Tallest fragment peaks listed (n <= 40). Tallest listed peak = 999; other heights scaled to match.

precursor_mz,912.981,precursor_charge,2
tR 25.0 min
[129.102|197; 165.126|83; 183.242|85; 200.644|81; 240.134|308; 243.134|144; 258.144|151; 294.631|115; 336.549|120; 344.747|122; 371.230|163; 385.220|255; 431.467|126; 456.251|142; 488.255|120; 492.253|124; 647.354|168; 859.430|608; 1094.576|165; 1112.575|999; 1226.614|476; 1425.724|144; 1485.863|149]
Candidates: {"EKIEVNPGVPDYVHTK": "90%"}
Formula: C82H129N21O26; Explained intensity: 72%; Bonds covered: 7 of 15
Peak annotations: 1112.575 is y10+, 859.430 is y7+, 1226.614 is y11+, 240.134 is b2-H2O+, 385.220 is y3+, 129.102 is y1-H2O+, 647.354 is y5+, 1094.576 is y10-H2O+, 371.230 is b3+, 258.144 is b2+, 243.134 is int IE

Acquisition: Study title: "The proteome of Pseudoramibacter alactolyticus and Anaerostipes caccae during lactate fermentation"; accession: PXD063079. The study covers Anaerostipes caccae and Pseudoramibacter alactolyticus. Experimental condition: material: cells; time: mid-exponential phase. Protein digestion was performed with trypsin. The mass spectrometer used was Q Exactive, with HCD as the fragmentation method.